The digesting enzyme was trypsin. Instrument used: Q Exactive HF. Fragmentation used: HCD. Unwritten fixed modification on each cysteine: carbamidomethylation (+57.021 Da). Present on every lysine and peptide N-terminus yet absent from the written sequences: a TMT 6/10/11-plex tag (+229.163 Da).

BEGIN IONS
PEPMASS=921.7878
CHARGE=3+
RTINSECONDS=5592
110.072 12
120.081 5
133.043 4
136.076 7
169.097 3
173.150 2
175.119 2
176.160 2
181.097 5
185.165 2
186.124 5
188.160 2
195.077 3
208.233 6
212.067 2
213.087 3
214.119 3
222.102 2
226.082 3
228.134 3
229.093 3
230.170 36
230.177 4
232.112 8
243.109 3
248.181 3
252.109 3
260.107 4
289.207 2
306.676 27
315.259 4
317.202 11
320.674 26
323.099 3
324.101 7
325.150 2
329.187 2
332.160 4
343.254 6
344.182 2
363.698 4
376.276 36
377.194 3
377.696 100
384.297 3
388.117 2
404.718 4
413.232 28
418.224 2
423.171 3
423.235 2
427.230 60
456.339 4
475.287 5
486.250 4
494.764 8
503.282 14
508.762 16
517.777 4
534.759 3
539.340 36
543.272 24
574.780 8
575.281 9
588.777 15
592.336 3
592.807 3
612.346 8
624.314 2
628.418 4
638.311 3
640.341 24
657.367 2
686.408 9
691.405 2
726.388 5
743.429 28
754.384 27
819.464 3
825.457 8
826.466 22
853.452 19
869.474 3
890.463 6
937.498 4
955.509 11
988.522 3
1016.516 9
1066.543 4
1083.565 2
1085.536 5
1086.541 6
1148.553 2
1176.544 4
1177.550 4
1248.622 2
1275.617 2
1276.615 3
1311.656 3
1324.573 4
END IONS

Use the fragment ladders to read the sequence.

The precursor has m/z 921.7878 and charge 3+, which gives a neutral mass of 2762.342 Da.

Reading from the C-terminal end, the y series starts at water plus a proton (19.018):
y1 376.276: +357.258 = K(+229.16)
y2 539.340: +163.064 = Y
y3 686.408: +147.068 = F
y4 743.429: +57.021 = G
y5 890.463: +147.034 = M(+15.99)
Remaining mass between the last y ion and MH+: 1872.89 = a gap that this step does not resolve

Reading from the N-terminal end, the b series starts at a proton (1.007):
b1 317.202: +316.195 = S with the terminal +229.16
b2 503.282: +186.080 = W
b3 640.341: +137.059 = H
b4 754.384: +114.043 = N
b5 853.452: +99.068 = V
b6 1016.516: +163.064 = Y
b7 1176.544: +160.028 = C(+57.02)
b8 1275.617: +99.073 = V

The complement of y 890.463 lies 598.28 from b 1275.617: a gap that this step does not resolve

Result: SWHNVYCV(598.28 Da)M(ox)GFYK, incomplete where a mass is shown.

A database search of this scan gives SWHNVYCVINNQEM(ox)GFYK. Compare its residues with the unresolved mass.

- INNQE: calculated 598.271, observed 598.28
Its calculated mass is 2762.335 Da, and the precursor gives 2762.342.

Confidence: 99%
Identified fragments: y1 = 376.28, y2 = 539.34, y3 = 686.41, y4 = 743.43, y5 = 890.46, b1 = 317.20, b2 = 503.28, b3 = 640.34, b3^2+ = 320.67, b4 = 754.38, b4^2+ = 377.70, b5 = 853.45, b5^2+ = 427.23, b6 = 1016.52, b6^2+ = 508.76, b7 = 1176.54, b7^2+ = 588.78, b8 = 1275.62, b8^2+ = 638.31, y5-CH4SO = 826.47, y6-CH4SO = 955.51, y7-CH4SO = 1083.57, y9-CH4SO = 1311.66, b5-H2O^2+ = 418.22, a1 = 289.21, a2 = 475.29, a3 = 612.35, a4 = 726.39, a5 = 825.46, a6 = 988.52, a7 = 1148.55, internal NV-CO = 186.12, internal NV = 214.12, internal IN = 228.13, internal NN = 229.09, internal CV-CO = 232.11, internal NQ = 243.11, internal HN = 252.11, internal CV = 260.11, internal YC = 324.10, internal VYC = 423.17, imm H = 110.07, imm F = 120.08, imm C(cam) = 133.04, imm Y = 136.08, intact tag = 230.17, b7 13C = 1177.55, b8 13C = 1276.62